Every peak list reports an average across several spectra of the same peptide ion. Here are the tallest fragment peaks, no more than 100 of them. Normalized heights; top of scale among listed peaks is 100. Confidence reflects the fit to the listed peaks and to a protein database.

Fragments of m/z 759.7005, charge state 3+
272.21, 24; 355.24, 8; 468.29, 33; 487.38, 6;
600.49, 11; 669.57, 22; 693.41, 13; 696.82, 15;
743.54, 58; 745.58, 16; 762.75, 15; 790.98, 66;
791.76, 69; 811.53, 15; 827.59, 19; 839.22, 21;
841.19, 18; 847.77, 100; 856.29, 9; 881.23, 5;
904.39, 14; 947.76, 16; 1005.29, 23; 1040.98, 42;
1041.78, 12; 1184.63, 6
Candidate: [Dimethyl]-AADSILGGNNSRGPVSEGAGS[Phospho]PK[Dimethyl]
Match probability: 0.75
Next best: [Dimethyl]-AADSILGGNNSRGPVS[Phospho]EGAGSPK[Dimethyl] 0.15; [Dimethyl]-AADSILGGNNS[Phospho]RGPVSEGAGSPK[Dimethyl] 0.05
These differ only in where the modification sits.
Protein match: Guanine nucleotide exchange factor SPIKE 1 (SPK1, Q8SAB7); Position in protein: 1031-1053; Organism: Arabidopsis thaliana
Fragment matches, taking the likeliest candidate: 272.21 -> y2; 355.24 -> b4-H2O; 468.29 -> b5-H2O; 762.75 -> b16(2+) or y16-H3PO4(2+); 790.98 -> y17-H3PO4(2+); 811.53 -> y16(2+); 827.59 -> b17(2+) or b9; 847.77 -> y18-H3PO4(2+) or b18-NH3(2+); 856.29 -> b18(2+); 904.39 -> y19-H3PO4(2+); 947.76 -> y20-H3PO4(2+); 1005.29 -> y21-H3PO4(2+); 1040.98 -> y22-H3PO4(2+); 1184.63 -> b12

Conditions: Organism of origin: Arabidopsis thaliana. Precursors were fragmented using CID. Expect fragment mass errors of up to 0.5 m/z.